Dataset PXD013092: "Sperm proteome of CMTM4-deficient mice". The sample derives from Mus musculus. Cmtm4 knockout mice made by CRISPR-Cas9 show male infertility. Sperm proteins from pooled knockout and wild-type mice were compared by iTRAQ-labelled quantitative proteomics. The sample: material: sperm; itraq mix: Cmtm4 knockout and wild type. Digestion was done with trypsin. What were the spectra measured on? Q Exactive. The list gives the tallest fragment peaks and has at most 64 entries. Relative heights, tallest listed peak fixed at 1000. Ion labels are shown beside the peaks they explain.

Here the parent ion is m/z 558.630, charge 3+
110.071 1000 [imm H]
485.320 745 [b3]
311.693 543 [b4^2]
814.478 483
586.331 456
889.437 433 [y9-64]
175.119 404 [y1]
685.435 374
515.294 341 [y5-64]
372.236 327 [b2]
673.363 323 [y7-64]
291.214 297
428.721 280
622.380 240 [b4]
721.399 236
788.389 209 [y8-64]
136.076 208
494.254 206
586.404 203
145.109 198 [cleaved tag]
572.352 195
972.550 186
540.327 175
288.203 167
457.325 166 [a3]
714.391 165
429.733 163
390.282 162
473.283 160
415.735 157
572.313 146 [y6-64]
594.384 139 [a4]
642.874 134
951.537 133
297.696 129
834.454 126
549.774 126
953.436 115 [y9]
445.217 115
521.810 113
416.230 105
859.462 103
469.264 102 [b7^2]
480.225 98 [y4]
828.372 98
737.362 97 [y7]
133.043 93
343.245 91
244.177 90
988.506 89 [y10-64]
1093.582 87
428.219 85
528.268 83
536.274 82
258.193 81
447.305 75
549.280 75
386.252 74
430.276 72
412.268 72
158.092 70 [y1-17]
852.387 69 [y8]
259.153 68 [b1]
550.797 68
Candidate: [iTRAQ4plex]-NLLHVTDTGVGM[Oxidation]TR
Confidence: very high
Elemental formula: C67[13C]3H120N21[15N]O23S
Explained intensity: 47%
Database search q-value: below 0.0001
Taxon: Mus musculus